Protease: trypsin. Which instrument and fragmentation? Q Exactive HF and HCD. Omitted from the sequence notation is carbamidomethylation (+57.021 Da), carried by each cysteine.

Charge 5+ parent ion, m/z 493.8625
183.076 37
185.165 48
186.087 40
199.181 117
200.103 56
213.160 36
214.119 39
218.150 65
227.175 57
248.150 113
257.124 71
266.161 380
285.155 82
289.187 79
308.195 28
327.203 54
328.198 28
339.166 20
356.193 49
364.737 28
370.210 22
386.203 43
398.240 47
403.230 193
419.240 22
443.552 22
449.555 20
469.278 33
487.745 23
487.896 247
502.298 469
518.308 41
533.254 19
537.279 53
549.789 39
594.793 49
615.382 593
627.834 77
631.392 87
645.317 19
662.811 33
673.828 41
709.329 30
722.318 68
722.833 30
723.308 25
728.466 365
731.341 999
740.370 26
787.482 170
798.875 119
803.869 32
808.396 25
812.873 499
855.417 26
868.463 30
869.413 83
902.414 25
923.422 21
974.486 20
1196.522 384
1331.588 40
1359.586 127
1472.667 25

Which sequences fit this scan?
HKPEFTPHVDTGDYIIIVNAAK
ID confidence: high, 99%
Runners-up: none found

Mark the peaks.
| m/z | ion |
|---|---|
| 731.341 | b13^2+ |
| 615.382 | y6 |
| 812.873 | b14^2+ |
| 502.298 | y5 |
| 266.161 | b2 |
| 728.466 | y7 |
| 487.896 | b13^3+ |
| 403.230 | y4 |
| 199.181 | int(II-CO) |
| 248.150 | b2-H2O |
| 869.413 | b15^2+ |
| 285.155 | int(VNA) |
| 289.187 | y3 |
| 218.150 | y2 |
| 227.175 | int(II) |
| 327.203 | int(IVN) |
| 537.279 | b9^2+ |
| 594.793 | b10^2+ |
| 185.165 | int(IV-CO) |
| 398.240 | int(IVNA) |
| 386.203 | y4-NH3 |
| 673.828 | b12^2+ |
| 186.087 | int(NA) |
| 214.119 | int(VN) |
| 213.160 | int(IV) |
| 803.869 | b14-H2O^2+ |
| 709.329 | int(PEFTPH) |
| 722.833 | b13-NH3^2+ |
| 364.737 | y7^2+ |
| 308.195 | y6^2+ |
| 740.370 | b6 |
| 487.745 | b8^2+ |
| 449.555 | b12^3+ |
| 974.486 | b8 |
| 645.317 | b11^2+ |
Another precursor seems to contribute: AQGVLVFPR, 2+, precursor 493.79. Ions: b2 200.103, b3 257.124, b4 356.193, y3 419.240, b5 469.278, y4 518.308, y5 631.392, y7 787.482